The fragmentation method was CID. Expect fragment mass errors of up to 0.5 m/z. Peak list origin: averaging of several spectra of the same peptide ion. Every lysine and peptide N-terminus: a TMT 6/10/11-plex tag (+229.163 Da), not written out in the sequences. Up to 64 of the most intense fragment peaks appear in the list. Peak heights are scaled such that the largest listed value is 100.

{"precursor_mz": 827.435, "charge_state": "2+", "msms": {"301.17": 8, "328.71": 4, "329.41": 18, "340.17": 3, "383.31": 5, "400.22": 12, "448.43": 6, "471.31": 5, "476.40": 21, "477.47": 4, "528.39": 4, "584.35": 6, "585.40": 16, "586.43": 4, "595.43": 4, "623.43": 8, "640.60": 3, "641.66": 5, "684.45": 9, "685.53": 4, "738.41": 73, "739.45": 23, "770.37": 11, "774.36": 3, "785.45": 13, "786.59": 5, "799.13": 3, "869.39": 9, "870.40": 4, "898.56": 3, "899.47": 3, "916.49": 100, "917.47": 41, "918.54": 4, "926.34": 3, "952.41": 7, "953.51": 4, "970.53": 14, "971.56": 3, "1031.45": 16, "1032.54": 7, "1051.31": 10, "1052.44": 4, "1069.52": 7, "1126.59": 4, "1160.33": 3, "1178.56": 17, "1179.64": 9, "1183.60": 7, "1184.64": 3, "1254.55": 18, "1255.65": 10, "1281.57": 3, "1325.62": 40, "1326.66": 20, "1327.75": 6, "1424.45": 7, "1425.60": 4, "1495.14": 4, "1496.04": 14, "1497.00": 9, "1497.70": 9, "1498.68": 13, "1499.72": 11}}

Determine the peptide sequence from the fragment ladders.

The precursor ion at m/z 827.435 carries charge 2+, so its neutral mass is 1652.855 Da.

The y series is read from the C-terminus and starts from water plus a proton (19.018):
y ion 400.22: +381.20 = a gap, left open
y ion 471.31: +71.09 = A
y ion 528.39: +57.08 = G
y ion 585.40: +57.01 = G
y ion 684.45: +99.05 = V
y ion 785.45: +101.00 = T
y ion 916.49: +131.04 = M
y ion 1031.45: +114.96 = D
y ion 1178.56: +147.11 = F
y ion 1325.62: +147.06 = F
From: last y ion; to: whole peptide (MH+); difference: 328.24 = V with the terminal +229.16

Reading from the N-terminal end, the b series starts at a proton (1.007):
b1 329.41: +328.40 = V with the terminal +229.16
b2 476.40: +146.99 = F
b3 623.43: +147.03 = F
b4 738.41: +114.98 = D
b5 869.39: +130.98 = M
b6 970.53: +101.14 = T
b7 1069.52: +98.99 = V
b8 1126.59: +57.07 = G
b9 1183.60: +57.01 = G
b10 1254.55: +70.95 = A
From: last b ion; to: whole peptide (MH+ - H2O); difference: 381.30 = a gap, left open

Partial sequence: VFFDMTVGGA[gap 381.20].

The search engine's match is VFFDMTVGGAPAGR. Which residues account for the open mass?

381.20 = PAGR (calculated 381.212)
Its calculated mass is 1652.855 Da, and the precursor gives 1652.855.

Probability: 99%
Explained peaks: a1+ 301.17, b1+ 329.41, y4-NH3+ 383.31, y4+ 400.22, a2+ 448.43, y5+ 471.31, b2+ 476.40, b2+ isotope 477.47, y6+ 528.39, y7+ 585.40, y7+ isotope 586.43, a3+ 595.43, b3+ 623.43, y8+ 684.45, y8+ isotope 685.53, b4+ 738.41, b4+ isotope 739.45, y9+ 785.45, y9+ isotope 786.59, b5+ 869.39, b5+ isotope 870.40, y10-H2O+ 898.56, y10-NH3+ 899.47, y10+ 916.49, y10+ isotope 917.47, b6-H2O+ 952.41, b6+ 970.53, b6+ isotope 971.56, y11+ 1031.45, y11+ isotope 1032.54, b7+ 1069.52, b8+ 1126.59, y12+ 1178.56, y12+ isotope 1179.64, b9+ 1183.60, b9+ isotope 1184.64, b10+ 1254.55, b10+ isotope 1255.65, y13+ 1325.62, y13+ isotope 1326.66